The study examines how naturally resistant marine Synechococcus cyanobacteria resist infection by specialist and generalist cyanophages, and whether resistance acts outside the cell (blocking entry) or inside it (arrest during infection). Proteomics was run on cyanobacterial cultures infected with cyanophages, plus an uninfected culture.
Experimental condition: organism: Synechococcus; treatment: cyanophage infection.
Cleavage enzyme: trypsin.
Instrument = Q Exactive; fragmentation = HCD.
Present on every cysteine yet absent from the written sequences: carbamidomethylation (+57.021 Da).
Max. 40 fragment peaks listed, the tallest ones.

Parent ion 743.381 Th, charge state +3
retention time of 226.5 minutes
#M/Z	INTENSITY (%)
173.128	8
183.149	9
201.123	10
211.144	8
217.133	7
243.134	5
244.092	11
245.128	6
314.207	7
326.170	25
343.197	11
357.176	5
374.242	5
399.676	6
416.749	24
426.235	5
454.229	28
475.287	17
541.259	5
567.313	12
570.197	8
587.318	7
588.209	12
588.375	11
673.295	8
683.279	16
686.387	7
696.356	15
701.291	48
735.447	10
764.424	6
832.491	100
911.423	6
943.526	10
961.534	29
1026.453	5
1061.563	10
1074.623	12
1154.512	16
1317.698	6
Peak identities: 183.15 internal-LP-CO, 211.14 internal-LP, 217.13 internal-PF-CO, 243.13 internal-LE, 244.09 internal-DQ, 245.13 internal-PF, 326.17 internal-PLD, 343.20 internal-LTQ, 357.18 internal-LDQ, 374.24 y3, 416.75 y7 2+, 454.23 internal-PLDQ, 475.29 y4, 567.31 internal-PLDQL, 570.20 b6-H2O, 587.32 internal-PFLTQ, 588.21 b6, 588.38 y5, 673.30 a7, 683.28 b7-H2O, 686.39 internal-PFLTQV, 696.36 internal-PLDQLE, 701.29 b7, 735.45 y6, 764.42 y13 2+, 832.49 y7, 911.42 b9, 943.53 y8-H2O, 961.53 y8, 1026.45 b10, 1074.62 y9, 1154.51 b11, 1317.70 y11
Shortlist:
  CDGPSALPLDQLEPFLTQVK, confident, 99%
Formula: C99H158N24O32S
Bond coverage: 11 of 19
Stretches of unproven order: C1-A6, P8-L9, Q18-K20